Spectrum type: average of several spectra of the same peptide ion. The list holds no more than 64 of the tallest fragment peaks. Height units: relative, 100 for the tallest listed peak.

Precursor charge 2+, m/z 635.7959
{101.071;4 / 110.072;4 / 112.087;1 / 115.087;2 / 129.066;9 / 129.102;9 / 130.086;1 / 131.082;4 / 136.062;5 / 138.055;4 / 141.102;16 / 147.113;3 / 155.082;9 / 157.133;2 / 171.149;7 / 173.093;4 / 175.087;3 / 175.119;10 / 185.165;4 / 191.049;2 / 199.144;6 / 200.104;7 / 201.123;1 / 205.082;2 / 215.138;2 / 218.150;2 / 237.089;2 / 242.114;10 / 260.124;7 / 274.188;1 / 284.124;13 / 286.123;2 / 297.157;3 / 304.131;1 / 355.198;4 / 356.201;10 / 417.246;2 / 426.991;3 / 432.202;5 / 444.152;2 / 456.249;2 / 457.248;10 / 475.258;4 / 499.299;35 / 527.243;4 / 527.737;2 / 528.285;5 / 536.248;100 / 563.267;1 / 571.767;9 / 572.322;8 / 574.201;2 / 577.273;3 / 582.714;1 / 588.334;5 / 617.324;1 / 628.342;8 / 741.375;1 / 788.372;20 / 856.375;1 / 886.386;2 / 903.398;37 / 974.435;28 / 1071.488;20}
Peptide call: AGAPADC[+57.0215]EPQVR
Assignment confidence: confident
Modifications: carbamidomethylation on C7 | Elemental formula: C51H83N17O19S | Monoisotopic mass: 1269.5772 Da | Share of listed intensity explained: 63% | Cleavages seen: 9 of 11 | Taxon: Escherichia coli
What each peak is:
101.071: a2+
112.087: imm R-NH3
129.066: b2+
175.119: y1+
200.104: b3+
274.188: y2+
284.124: int PAD
297.157: b4+
444.152: int PADC[+57.0215]
499.299: y4+
527.243: y9-H2O++
527.737: y9-NH3++
536.248: y9++
571.767: y10++
628.342: y5+
788.372: y6+
903.398: y7+
974.435: y8+
1071.488: y9+

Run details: Sample origin: Escherichia coli. The peptide ions were fragmented by HCD.